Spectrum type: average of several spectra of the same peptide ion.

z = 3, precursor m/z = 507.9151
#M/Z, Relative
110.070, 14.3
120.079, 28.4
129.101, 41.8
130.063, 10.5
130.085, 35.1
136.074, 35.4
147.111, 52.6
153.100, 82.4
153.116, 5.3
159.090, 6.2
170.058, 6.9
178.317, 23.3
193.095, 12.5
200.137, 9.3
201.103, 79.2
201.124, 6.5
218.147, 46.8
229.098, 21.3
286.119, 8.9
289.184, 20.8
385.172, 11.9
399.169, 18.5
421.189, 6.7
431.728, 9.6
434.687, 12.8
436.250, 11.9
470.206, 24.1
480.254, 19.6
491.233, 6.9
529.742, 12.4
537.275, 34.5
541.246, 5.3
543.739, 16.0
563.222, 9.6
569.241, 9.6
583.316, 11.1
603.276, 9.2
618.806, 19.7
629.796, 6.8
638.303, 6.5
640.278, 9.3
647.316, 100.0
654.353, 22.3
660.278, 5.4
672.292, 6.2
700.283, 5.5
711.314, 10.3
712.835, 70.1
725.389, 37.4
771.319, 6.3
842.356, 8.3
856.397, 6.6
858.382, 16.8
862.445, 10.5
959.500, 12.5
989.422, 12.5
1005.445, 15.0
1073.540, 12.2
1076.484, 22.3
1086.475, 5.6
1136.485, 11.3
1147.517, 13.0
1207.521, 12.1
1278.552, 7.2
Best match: PMGYGGPHAAFFAAK, 99%
PTMs: none
Explained intensity: 69%
Backbone bonds with an ion: 13 of 14
From protein: Glycine dehydrogenase (decarboxylating) (gcvP, P33195)
Residues: 276-290
Species: Escherichia coli
Order not fixed by the main ion series: none
Assigned peaks:
- y13++, 647.316
- a2, 201.103
- y14++, 712.835
- y1, 147.111
- y2, 218.147
- y1-H2O, 129.101
- y7, 725.389
- imm Y, 136.074
- y1-NH3, 130.085
- y11++, 537.275
- imm F, 120.079
- b10++, 470.206
- y6, 654.353
- b2, 229.098
- y3, 289.184
- y12++, 618.806
- y9++, 480.254
- b8++, 399.169
- b11++, 543.739
- imm H, 110.070
- b9++, 434.687
- y9, 959.500
- y11, 1073.540
- y4, 436.250
- y5, 583.316
- y8, 862.445
- b6, 563.222
- y8++, 431.728
- y2-H2O, 200.137
- b3, 286.119
- y2-NH3, 201.124
- b11, 1086.475
- b7, 660.278

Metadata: The origin of the sample is Escherichia coli. Fragmentation: HCD.